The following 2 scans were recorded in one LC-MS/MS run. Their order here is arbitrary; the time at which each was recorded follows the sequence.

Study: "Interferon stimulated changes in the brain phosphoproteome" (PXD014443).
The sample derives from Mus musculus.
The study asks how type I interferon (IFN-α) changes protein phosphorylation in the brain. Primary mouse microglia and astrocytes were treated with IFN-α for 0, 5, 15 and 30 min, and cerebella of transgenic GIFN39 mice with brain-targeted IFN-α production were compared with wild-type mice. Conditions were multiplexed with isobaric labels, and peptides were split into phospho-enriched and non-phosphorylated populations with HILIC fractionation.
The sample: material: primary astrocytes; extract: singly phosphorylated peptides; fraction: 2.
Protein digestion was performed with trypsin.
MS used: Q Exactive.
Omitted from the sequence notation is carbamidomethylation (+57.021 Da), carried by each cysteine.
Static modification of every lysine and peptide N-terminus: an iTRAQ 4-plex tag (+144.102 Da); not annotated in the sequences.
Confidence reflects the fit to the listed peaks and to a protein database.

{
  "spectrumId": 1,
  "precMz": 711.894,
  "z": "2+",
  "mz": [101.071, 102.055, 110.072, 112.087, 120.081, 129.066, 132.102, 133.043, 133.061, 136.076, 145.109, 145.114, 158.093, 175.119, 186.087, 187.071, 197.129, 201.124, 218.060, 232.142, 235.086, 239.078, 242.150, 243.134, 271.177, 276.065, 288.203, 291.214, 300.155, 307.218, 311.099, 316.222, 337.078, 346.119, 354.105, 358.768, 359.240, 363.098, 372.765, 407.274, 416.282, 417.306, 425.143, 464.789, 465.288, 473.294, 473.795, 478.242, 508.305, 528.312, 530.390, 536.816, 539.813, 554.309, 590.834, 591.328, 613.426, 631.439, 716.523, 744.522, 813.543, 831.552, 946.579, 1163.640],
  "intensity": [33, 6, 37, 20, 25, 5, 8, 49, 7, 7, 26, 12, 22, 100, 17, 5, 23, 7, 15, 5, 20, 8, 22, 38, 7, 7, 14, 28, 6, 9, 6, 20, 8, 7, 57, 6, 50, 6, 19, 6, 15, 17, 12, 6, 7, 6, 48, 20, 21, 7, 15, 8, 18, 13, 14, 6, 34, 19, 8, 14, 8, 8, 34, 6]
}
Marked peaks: 133.04 is immonium C(cam) | 473.80 is b6^2 | 243.13 is y2-NH3 | 613.43 is b3-H2O | 946.58 is b6 | 101.07 is immonium Q | 145.11 is tag ion | 242.15 is y2-H2O | 631.44 is b3 | 417.31 is b1 | 530.39 is b2 | 416.28 is b5^2 | 744.52 is b4 | 813.54 is b5-H2O | 132.10 is y1 | 716.52 is a4 | 831.55 is b5 | 346.12 is internal-CGQ | 465.29 is b6-H2O^2 13C | 1163.64 is b8 | 300.16 is y3-NH3 | 464.79 is b6-H2O^2 | 407.27 is b5-H2O^2 | 363.10 is internal-SDC
Putative peptide: KITISDCGQL (99%)
tR = 93.5 min

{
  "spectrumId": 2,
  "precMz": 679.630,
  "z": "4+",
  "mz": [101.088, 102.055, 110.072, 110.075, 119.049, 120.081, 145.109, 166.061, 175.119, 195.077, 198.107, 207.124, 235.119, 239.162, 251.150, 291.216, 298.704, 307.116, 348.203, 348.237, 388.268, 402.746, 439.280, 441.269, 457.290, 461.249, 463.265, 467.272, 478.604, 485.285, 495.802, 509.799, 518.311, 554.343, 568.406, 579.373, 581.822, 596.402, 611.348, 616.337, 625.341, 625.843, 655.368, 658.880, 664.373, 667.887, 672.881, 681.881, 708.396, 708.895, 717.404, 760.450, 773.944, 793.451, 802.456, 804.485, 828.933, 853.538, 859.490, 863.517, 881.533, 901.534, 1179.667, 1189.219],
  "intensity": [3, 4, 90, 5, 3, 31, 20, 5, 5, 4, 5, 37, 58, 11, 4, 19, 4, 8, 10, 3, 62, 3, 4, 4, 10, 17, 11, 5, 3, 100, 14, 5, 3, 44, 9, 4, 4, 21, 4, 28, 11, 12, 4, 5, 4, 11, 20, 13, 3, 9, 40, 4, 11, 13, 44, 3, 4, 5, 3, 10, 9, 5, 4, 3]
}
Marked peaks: 110.07 is immonium H | 388.27 is y2 | 235.12 is internal-PH | 554.34 is y4-H3PO4 | 802.46 is b15^2 | 717.40 is b13^2 | 207.12 is internal-PH-CO | 616.34 is b11-H2O^2 | 596.40 is b4 | 672.88 is b12-H2O^2 | 145.11 is tag ion | 291.22 is y1 | 681.88 is b12^2 | 793.45 is b15-H2O^2 | 625.84 is b11^2 13C | 625.34 is b11^2 | 773.94 is b14^2 | 348.20 is internal-LPH | 863.52 is b7-H2O | 457.29 is y3-H3PO4 | 881.53 is b7 | 568.41 is a4 | 708.90 is b13-NH3^2 | 901.53 is y7-H3PO4 | 853.54 is a7 | 509.80 is b8^2 | 251.15 is internal-HL | 298.70 is b4^2 | 579.37 is b4-NH3 | 441.27 is b7^2 | 581.82 is b10^2 | 708.40 is b13-H2O^2 | 402.75 is y6-H3PO4^2 | 804.49 is y6-H3PO4 | 478.60 is b13^3
Putative peptide: RVPVPTSHSGSLALGLPHLPS[Phospho]PK (99%)
tR = 120.9 min